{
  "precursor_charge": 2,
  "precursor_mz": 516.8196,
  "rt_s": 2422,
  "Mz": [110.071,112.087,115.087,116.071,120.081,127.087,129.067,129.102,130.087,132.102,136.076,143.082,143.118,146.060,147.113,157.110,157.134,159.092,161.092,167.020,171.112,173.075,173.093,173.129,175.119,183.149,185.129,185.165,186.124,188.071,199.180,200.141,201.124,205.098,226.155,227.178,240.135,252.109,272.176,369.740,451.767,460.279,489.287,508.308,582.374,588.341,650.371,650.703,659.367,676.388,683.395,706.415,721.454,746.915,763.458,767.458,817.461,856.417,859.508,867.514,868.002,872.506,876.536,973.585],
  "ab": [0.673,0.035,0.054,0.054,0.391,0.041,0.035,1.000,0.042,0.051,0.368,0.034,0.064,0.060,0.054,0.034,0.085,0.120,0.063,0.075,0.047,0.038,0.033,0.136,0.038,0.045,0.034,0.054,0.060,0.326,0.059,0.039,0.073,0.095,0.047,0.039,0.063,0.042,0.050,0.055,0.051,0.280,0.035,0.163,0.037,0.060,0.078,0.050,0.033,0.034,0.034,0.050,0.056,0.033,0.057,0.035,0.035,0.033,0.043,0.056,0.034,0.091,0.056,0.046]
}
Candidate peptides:
* RLIAQRYL, 0.99
Chemical formula: C47H81N15O11; Calculated monoisotopic mass: 1031.6240 Da; Error: +0.6 ppm; Intensity explained: 16%; Bonds covered: 6 of 7; Organism: Homo sapiens; Measured neutral mass: 1031.625 Da; Stretches of unproven order: A4-Q5
Fragment assignments:
m/z 112.087: immonium R-NH3
m/z 132.102: y1
m/z 136.076: immonium Y
m/z 369.740: b6++
m/z 508.308: p-NH3++
m/z 582.374: b5
m/z 650.371: y5
m/z 721.454: b6-NH3
m/z 763.458: y6
m/z 859.508: y7-NH3
m/z 876.536: y7

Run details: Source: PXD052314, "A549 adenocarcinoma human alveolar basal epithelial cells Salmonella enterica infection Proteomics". The study covers Escherichia coli and Homo sapiens. Experimental condition: strain: A549; material: cells. Peptides analyzed as is, no protease digest. MS instrument: Orbitrap Exploris 480 | fragmentation: HCD.